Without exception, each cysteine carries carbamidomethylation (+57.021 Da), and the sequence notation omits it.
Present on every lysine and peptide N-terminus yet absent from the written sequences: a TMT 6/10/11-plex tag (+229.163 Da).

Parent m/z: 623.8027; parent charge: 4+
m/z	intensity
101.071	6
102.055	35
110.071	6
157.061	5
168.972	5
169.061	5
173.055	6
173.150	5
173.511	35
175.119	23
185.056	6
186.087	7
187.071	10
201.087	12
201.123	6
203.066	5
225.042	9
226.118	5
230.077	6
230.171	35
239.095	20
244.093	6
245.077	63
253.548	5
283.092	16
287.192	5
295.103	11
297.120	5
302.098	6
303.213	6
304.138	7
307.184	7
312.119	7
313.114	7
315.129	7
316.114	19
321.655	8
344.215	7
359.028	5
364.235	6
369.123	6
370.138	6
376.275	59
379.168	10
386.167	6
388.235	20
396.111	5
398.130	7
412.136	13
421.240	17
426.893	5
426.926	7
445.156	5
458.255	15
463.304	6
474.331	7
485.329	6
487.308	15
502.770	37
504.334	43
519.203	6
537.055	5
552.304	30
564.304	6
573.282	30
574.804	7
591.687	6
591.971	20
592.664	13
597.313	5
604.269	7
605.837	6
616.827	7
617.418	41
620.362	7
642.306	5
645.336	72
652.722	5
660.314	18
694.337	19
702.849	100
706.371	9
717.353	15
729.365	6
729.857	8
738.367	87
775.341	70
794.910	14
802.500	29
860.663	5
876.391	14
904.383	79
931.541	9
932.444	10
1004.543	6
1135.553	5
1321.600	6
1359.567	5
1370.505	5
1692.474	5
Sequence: GGNDSDELAN(+0.98)GEVGGDRNEK
Conf.: secure
PTMs: deamidation on N10; Elemental formula: C94[13C]8H164N28[15N]2O42; Calculated monoisotopic mass: 2491.1828 Da; Precursor mass error: -0.5 ppm; Bonds covered: 15 of 19; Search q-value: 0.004; From protein: Transport and Golgi organization protein 1 homolog (MIA3, Q5JRA6); Protein's organism: Homo sapiens; Measured neutral mass: 2491.182 Da; Residues the ladder does not order: G14-D16, R17-E19
Fragment matches: 702.849 y11++, 738.367 y12++, 904.383 b7+, 645.336 y10++, 775.341 b6+, 245.077 internal DE, 376.275 y1+, 502.770 y7++, 230.171 tag ion, 102.055 immonium E, 552.304 y8++, 573.282 b4+, 388.235 y4++, 694.337 y11-NH3++, 660.314 b5+, 487.308 y2-H2O+, 458.255 b3+, 876.391 a7+, 794.910 y13++, 187.071 internal AN(+0.98), 729.857 y12-NH3++, 616.827 y9++, 344.215 b2+, 185.056 internal DS-H2O, 729.365 y12-H2O++, 302.098 internal N(+0.98)GE, 244.093 internal NE, 173.055 internal N(+0.98)G, 230.077 internal ND, 642.306 b5-H2O+, 287.192 b1+, 203.066 internal DS

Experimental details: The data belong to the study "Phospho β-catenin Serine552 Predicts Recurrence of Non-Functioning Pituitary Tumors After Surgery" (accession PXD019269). Organism(s): Homo sapiens. Conditions of this sample: material: pituitary tumour tissue; clinical group: non-functioning pituitary tumour; extract: TiO2 phosphopeptide enrichment; tmt channels: non-invasive/non-recurrent (126), invasive (127, 129), recurrent (130); fraction: bRPLC fraction 2. Protease: trypsin. MS instrument: LTQ Orbitrap | fragmentation: HCD.